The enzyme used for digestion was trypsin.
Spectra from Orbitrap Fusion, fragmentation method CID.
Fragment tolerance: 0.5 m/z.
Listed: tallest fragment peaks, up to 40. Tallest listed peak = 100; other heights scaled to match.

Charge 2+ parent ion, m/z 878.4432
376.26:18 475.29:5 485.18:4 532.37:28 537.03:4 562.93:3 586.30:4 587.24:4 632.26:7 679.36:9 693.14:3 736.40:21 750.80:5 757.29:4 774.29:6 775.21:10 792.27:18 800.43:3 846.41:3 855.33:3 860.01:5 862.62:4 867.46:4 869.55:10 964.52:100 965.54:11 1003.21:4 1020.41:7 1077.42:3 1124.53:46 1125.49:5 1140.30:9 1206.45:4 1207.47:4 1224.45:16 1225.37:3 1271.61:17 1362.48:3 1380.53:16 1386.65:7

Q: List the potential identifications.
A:
  VGVNDFC[Carbamidomethyl]PMGFGVK[TMT6plex] | near certain

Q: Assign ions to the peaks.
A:
376.26,y1 +K[TMT6plex]
475.29,y2 +V
532.37,y3 +G
679.36,y4 +F
736.40,y5 +G
867.46,y6 +M
964.52,y7 +P
1124.53,y8 +C[Carbamidomethyl]
562.93,y8 2+
1271.61,y9 +F
1386.65,y10 +D
750.80,y11 2+ +N
800.43,y12 2+ +V
485.18,b5
632.26,b6 +F
792.27,b7 +C[Carbamidomethyl]
1020.41,b9 +PM
1077.42,b10 +G
1224.45,b11 +F
1380.53,b13 +GV
774.29,b7-H2O
775.21,b7-NH3
1206.45,b11-H2O
1207.47,b11-NH3
1362.48,b13-H2O
869.55,parent-H2O 2+
965.54,y7 isotope
1125.49,y8 isotope
1225.37,b11 isotope

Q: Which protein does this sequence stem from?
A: Biglycan (BGN, P21810), residues 315 to 328.